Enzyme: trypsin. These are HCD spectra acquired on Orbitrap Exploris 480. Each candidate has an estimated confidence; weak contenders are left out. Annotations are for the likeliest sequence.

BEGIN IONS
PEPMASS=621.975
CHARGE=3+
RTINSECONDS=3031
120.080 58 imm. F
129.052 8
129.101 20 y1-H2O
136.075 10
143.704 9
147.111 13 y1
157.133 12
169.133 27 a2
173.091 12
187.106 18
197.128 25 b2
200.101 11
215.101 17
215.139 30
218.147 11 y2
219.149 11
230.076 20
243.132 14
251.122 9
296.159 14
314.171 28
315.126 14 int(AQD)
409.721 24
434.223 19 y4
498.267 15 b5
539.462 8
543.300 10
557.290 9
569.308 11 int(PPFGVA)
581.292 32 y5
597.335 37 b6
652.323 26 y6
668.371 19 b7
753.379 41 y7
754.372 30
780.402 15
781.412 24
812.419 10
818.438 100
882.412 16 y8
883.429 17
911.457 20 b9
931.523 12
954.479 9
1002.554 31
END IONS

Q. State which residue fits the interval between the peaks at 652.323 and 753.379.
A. Subtraction gives 101.056, which matches the residue mass of threonine (T) (101.048).

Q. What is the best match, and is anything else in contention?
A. VPPFGVAQDAETAFSEAK (99%)

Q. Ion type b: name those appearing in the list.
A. b2, b5, b6, b7 and b9.

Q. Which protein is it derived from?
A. Succinate--CoA ligase [ADP-forming] subunit beta, mitochondrial (suca-1, P53588), residues 42 to 59.